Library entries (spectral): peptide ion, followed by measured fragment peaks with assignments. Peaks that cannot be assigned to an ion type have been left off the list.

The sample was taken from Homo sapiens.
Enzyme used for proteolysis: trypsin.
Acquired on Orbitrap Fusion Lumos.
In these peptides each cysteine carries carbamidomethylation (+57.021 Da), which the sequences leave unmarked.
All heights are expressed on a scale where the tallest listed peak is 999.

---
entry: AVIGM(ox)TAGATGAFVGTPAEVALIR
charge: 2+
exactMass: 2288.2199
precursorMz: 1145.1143
MZ: [175.118, 868.521, 969.565, 1026.592, 1125.653, 1272.730, 1343.766, 1400.787, 1501.828, 1572.877, 1629.900, 1700.924, 1801.989]
i: [320, 536, 193, 999, 520, 838, 236, 969, 774, 320, 941, 419, 282]
assignment: ["y1", "y8", "y9", "y10", "y11", "y12", "y13", "y14", "y15", "y16", "y17", "y18", "y19"]
Reliability: secure, 99%

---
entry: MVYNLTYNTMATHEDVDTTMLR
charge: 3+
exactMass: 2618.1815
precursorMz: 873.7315
MZ: [175.118, 203.120, 228.133, 231.115, 250.118, 278.113, 311.172, 379.159, 391.196, 394.178, 508.222, 608.788, 621.331, 736.362, 810.861, 835.434, 859.372, 867.887, 950.448, 1047.975, 1056.488, 1079.500, 1105.000, 1113.506, 1195.035, 1195.540, 1216.557, 1317.604, 1388.643, 1519.682, 1620.727]
i: [110, 999, 70, 374, 57, 318, 53, 67, 97, 75, 63, 106, 278, 84, 57, 121, 55, 119, 302, 63, 143, 315, 97, 109, 123, 198, 381, 293, 240, 136, 90]
assignment: ["y1", "a2", "int. NL", "b2", "int. YN-CO", "int. YN", "y5^2", "int. TYN", "int. YNL", "b3", "b4", "y10^2", "y5", "y6", "y14^2", "y7", "y15-NH3^2", "y15^2", "y8", "y18-NH3^2", "y18^2", "y9", "y19-NH3^2", "y19^2", "y20^2", "y20^2 M+1", "y10", "y11", "y12", "y13", "y14"]
Reliability: secure, 99%

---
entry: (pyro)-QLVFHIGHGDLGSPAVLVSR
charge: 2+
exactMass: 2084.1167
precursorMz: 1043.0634
MZ: [175.119, 223.155, 251.150, 257.141, 262.151, 285.136, 324.193, 361.219, 474.304, 580.324, 608.320, 693.408, 721.403, 739.408, 741.460, 756.886, 778.421, 807.940, 828.492, 881.473, 881.978, 885.515, 887.491, 915.481, 998.598, 1034.058, 1034.557, 1087.528, 1113.627, 1170.646, 1200.605, 1289.686, 1307.706, 1364.727, 1477.810, 1512.758]
i: [93, 54, 35, 85, 101, 53, 51, 36, 85, 377, 727, 107, 264, 69, 150, 56, 120, 223, 50, 63, 90, 164, 78, 130, 358, 101, 171, 144, 73, 379, 51, 43, 276, 999, 272, 53]
assignment: ["y1", "int. HI-CO", "int. HI", "int. FH-CO", "y2", "int. FH", "b3", "y3", "y4", "a5", "b5", "a6", "b6", "y15^2", "y7", "b15^2", "b7", "y16^2", "y8", "y17^2", "y17^2 M+1", "y9", "a8", "b8", "y10", "parent-H2O^2", "parent-NH3^2", "b10", "y11", "y12", "b11", "y13-H2O", "y13", "y14", "y15", "b15"]
Reliability: secure, 99%

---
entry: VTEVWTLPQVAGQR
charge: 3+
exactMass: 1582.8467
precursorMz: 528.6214
MZ: [159.091, 173.128, 175.119, 183.112, 198.123, 201.123, 215.138, 226.118, 229.118, 231.097, 270.123, 286.152, 288.135, 312.155, 325.187, 330.166, 360.199, 369.192, 369.698, 378.211, 387.199, 401.238, 415.198, 429.233, 431.236, 516.245, 530.304, 615.317, 641.336, 658.364, 698.349, 716.360, 738.393, 755.414, 811.434, 868.500, 969.546]
i: [89, 96, 101, 103, 50, 149, 38, 367, 49, 63, 52, 64, 41, 141, 80, 148, 233, 67, 137, 534, 47, 48, 41, 82, 556, 60, 576, 36, 116, 370, 122, 79, 58, 999, 98, 54, 88]
assignment: ["W immonium", "a2", "y1", "b2-H2O", "int. PQ-CO", "b2", "int. TL", "int. PQ", "int. EV", "int. TE", "int. WT-H2O", "y2-NH3", "int. WT", "b3-H2O", "int. PQV", "b3", "y3", "int. VWT-H2O", "y7-NH3^2", "y7^2", "int. VWT", "a4", "int. EVW", "b4", "y4", "int. TEVW", "y5", "b5", "y6-NH3", "y6", "b6-H2O", "b6", "y7-NH3", "y7", "b7-H2O", "y8", "y9"]
Reliability: secure, 99%